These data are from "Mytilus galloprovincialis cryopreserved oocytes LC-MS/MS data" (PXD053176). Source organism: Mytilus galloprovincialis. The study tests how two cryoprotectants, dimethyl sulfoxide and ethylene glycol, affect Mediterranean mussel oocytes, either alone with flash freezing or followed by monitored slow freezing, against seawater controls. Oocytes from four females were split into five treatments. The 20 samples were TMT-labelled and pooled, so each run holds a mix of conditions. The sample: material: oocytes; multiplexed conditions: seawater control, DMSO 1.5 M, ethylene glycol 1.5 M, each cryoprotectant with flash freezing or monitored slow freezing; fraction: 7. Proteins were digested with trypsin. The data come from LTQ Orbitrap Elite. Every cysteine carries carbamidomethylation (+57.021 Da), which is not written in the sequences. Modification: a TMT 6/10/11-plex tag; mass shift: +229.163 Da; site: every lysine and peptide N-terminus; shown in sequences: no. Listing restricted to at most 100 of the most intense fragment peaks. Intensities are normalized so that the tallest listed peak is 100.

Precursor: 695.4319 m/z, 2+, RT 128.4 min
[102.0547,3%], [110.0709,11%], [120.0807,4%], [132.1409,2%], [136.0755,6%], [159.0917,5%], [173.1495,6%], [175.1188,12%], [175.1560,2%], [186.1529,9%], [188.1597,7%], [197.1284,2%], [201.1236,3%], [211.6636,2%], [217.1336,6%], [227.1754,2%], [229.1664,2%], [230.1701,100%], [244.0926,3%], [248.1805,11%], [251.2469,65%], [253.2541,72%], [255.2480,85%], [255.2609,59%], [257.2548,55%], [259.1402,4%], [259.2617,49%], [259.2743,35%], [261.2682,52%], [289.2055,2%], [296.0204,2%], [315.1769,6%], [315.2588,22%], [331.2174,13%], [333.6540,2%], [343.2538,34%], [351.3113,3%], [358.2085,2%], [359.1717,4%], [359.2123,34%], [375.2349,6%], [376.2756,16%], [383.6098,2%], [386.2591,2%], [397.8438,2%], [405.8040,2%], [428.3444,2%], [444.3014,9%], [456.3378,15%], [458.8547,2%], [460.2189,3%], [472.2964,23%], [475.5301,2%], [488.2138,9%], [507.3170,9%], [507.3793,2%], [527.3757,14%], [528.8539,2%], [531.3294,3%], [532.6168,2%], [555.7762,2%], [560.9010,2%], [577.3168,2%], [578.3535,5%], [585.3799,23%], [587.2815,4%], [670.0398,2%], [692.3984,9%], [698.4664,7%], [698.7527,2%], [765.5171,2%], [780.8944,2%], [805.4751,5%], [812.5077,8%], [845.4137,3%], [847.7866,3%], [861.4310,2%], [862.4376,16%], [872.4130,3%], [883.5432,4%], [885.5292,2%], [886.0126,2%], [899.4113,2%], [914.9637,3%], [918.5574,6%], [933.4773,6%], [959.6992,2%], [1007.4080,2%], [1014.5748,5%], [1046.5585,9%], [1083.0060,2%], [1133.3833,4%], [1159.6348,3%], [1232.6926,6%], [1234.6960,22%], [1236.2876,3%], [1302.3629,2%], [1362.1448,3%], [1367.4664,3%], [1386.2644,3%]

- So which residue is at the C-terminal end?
  That is lysine (K).

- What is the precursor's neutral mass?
  Result 1388.849 Da; calc: (m/z − 1.00728) × 2.

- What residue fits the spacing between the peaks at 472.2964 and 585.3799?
  The separation is 113.0835, consistent with leucine or isoleucine (L/I) at residue mass 113.0841.

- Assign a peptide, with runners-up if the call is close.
  EILLNAMK 99%

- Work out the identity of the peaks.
  imm. E = 102.0547, whole tag = 230.1701, a1 = 331.2174, b1 = 359.2123, y1 = 376.2756, a2 = 444.3014, b2 = 472.2964, y2 = 507.3170, y3 = 578.3535, b3 = 585.3799, y4 = 692.3984, b4 = 698.4664, y5 = 805.4751, b5 = 812.5077, b6 = 883.5432, y6 = 918.5574
Probably mixed in: LIAPFGGEVTR/2 at m/z 694.91, with y1 = 175.1188, y3 = 375.2349, b2 = 456.3378, b3 = 527.3757, y8 = 862.4376, y9 = 933.4773, b8 = 1014.5748, y10 = 1046.5585